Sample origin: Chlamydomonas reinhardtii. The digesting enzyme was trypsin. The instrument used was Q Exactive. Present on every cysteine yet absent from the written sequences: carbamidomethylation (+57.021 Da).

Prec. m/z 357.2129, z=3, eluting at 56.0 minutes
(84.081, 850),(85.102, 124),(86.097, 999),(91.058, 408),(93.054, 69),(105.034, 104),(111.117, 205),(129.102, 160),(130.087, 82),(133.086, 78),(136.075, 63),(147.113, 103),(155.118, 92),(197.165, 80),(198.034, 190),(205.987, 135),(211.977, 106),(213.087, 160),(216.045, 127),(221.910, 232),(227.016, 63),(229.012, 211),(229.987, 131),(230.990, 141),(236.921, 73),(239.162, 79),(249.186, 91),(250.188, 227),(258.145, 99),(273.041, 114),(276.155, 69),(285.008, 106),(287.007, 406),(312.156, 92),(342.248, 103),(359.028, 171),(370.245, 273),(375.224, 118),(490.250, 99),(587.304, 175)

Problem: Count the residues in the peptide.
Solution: A total of 10 residues.

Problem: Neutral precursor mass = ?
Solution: 1068.617 Da, i.e. (m/z − 1.00728) × 3.

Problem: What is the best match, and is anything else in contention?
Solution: KIGALPDVEK
P(correct): 0.99
Other contenders: none

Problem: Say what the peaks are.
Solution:
84.081 imm. K-NH3
86.097 imm. L/I
129.102 y1-H2O
130.087 y1-NH3
147.113 y1
258.145 y2-H2O
276.155 y2
312.156 internal PDV
342.248 a4
370.245 b4
375.224 y3
490.250 y4
587.304 y5